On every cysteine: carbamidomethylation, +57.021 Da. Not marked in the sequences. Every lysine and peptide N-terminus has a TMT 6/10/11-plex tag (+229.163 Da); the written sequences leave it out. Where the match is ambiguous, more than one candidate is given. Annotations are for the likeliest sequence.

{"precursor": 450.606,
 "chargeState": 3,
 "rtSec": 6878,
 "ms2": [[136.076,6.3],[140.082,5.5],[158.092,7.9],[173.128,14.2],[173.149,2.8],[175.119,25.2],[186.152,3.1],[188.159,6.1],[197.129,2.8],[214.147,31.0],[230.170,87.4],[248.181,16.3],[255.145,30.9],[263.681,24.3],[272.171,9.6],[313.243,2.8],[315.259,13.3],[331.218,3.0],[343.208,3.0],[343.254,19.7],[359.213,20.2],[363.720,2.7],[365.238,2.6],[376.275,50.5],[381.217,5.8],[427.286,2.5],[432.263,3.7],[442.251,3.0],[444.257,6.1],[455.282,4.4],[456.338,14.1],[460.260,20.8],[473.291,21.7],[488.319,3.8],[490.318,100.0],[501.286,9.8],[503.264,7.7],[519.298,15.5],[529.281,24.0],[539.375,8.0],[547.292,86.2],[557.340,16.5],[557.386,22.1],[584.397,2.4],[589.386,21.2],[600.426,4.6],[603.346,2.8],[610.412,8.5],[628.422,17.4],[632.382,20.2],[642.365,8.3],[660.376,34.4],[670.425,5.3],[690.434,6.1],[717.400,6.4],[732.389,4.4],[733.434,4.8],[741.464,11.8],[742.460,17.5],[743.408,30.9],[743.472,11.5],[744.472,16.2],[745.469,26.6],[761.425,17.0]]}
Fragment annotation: 376.275 (y(1) +K), 490.318 (y(2) +N), 589.386 (y(3) +V), 690.434 (y(4) +T), 359.213 (b(1) +E), 460.260 (b(2) +T), 547.292 (b(3) +S), 660.376 (b(4) +L), 761.425 (b(5) +T), 473.291 (y(2)-NH3), 442.251 (b(2)-H2O), 529.281 (b(3)-H2O), 642.365 (b(4)-H2O), 743.408 (b(5)-H2O), 331.218 (a(1)), 432.263 (a(2)), 519.298 (a(3)), 632.382 (a(4)), 230.170 (tag ion)
ID: ETSLTVNK, firm, 99%
Modified residues: only the fixed ones
Elemental formula: C53[13C]8H106N12[15N]2O19
Theoretical neutral mass: 1348.7968 Da
Intensity explained: 55%
Bond coverage: 7 of 7
Neutral mass: 1348.796 Da
Stretches of unproven order: none

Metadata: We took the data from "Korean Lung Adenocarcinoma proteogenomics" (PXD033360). The sample originates from Homo sapiens. Conditions of this sample: material: lung tissue; clinical group: never-smoker lung adenocarcinoma without EGFR or ALK alteration; extract: tryptic peptides, high-pH reversed-phase fraction, global proteome; fraction: 17. Digest: trypsin. Fragmentation by HCD; spectra measured on Q Exactive.